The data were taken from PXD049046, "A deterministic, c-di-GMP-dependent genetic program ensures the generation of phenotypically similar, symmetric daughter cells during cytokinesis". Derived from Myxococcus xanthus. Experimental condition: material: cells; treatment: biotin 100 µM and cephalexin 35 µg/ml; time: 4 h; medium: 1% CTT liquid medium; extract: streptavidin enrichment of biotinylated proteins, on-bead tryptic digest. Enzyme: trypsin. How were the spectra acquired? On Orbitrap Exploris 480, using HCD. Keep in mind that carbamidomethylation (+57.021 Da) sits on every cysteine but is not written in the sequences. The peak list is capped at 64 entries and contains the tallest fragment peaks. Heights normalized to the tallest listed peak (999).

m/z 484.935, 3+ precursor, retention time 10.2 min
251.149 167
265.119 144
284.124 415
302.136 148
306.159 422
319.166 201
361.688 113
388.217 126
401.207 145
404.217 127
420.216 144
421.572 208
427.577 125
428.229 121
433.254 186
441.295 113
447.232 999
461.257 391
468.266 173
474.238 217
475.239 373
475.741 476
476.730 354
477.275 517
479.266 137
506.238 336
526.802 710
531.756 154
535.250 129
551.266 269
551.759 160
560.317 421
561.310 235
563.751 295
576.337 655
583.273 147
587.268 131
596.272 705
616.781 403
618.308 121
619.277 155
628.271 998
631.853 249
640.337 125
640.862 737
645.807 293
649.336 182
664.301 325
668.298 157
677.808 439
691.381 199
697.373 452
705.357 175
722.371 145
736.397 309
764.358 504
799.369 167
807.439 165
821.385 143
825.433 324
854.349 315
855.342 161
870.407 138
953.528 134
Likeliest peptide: ATEVVKQHISANR
Estimated probability: 99%
Lower-ranked matches: none found
Mods: none | Share of listed intensity explained: 38% | Cleavages seen: 9 of 12 | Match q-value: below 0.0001 | Measured neutral mass: 1451.783 Da | Order not shown by the fragments: S10-R13
Fragment matches:
447.23 → y4
640.86 → y11²⁺
526.80 → y9²⁺
576.34 → y10²⁺
477.28 → y8²⁺
697.37 → y6
560.32 → y5
284.12 → b3-H2O
461.26 → y12³⁺
825.43 → y7
631.85 → y11-H2O²⁺
691.38 → y12²⁺
468.27 → y8-H2O²⁺
302.14 → b3
401.21 → b4
479.27 → precursor-NH3³⁺
953.53 → y8
404.22 → y7-H2O²⁺
427.58 → y11³⁺